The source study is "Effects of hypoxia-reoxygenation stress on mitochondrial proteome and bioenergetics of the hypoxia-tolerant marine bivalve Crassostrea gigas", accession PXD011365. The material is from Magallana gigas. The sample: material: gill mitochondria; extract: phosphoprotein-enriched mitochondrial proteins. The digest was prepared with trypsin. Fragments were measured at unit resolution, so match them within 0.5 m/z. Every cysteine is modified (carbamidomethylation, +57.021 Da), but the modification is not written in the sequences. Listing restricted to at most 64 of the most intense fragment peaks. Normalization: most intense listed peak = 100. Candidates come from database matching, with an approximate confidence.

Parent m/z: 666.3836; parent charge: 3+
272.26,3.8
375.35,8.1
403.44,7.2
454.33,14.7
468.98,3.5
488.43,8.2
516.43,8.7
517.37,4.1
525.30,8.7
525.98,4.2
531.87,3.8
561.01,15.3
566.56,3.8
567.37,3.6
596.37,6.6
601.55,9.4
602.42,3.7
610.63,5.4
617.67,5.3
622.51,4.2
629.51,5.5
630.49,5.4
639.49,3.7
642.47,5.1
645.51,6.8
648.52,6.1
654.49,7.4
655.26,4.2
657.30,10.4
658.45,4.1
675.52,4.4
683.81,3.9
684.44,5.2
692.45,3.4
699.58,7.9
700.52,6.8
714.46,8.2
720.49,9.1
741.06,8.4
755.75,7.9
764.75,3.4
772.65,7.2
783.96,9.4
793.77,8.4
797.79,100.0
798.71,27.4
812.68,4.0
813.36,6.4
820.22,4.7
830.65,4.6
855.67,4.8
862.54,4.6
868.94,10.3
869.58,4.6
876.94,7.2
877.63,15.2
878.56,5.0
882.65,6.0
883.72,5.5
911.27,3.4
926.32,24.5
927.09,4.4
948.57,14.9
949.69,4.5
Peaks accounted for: b4 = 454.33 | y4 = 488.43 | b10-H2O^2 = 516.43 | b10^2 = 525.30 | b11^2 = 561.01 | y5 = 601.55 | y5+i = 602.42 | b6 = 648.52 | y12^2 = 675.52 | y6 = 714.46 | y14^2 = 772.65 | y7 = 877.63 | y7+i = 878.56 | b17^2 or y17-H2O^2 = 926.32 | y8 = 948.57 | y8+i = 949.69
Peptide candidates:
1. KPDIPPNSSIAYIIELVK (confidence 99%)
Molecular formula: C93H153N21O27
Monoisotopic mass: 1996.1245 Da
Bond coverage: 7 of 17
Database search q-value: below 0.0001
Order taken from the database: K1-I4, N7-I10, E15-K18